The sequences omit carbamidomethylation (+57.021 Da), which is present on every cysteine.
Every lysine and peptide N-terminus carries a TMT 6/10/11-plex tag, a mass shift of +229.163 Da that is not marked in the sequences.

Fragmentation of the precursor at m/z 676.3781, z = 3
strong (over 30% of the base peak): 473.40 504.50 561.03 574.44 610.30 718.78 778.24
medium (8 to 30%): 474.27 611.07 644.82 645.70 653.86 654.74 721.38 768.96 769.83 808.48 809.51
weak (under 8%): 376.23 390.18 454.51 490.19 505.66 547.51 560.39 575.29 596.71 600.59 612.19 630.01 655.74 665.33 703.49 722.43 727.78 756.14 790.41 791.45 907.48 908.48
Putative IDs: {"PGEEHEVIVSFTPK": "confident"}
Elemental formula: C87[13C]8H149N19[15N]2O27; Theoretical neutral mass: 2026.1141 Da; Mass error: -0.8 ppm; Backbone bonds with an ion: 8 of 13; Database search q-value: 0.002; Source protein: Centrosomal protein of 192 kDa (CEP192, Q8TEP8); Protein positions: 1704-1717; Organism: Homo sapiens; Residues whose order the peaks leave open: P1-E6
Ions assigned:
ion	m/z
b12²⁺	778.24
y2	473.40
b8²⁺	561.03
b7²⁺	504.50
b9²⁺	610.30
y3	574.44
b10-H2O²⁺	644.82
y5	808.48
b10²⁺	653.86
b12-H2O²⁺	768.96
y2 13C	474.27
y4	721.38
y5 13C	809.51
y3 13C	575.29
b6	908.48
y8²⁺	560.39
y1	376.23
y4-H2O	703.49

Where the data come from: The sample originates from Homo sapiens. Sample details: material: cells (streptavidin-enriched proximity-labeled proteins); genotype: doxycycline-inducible AT1R-APEX overexpression; extract: biotin-streptavidin enrichment; method: TMT multiplexed labeling, Orbitrap. Protease: trypsin. The technique used to fragment the peptides was CID. Fragments were measured at unit resolution, so match them within 0.5 m/z.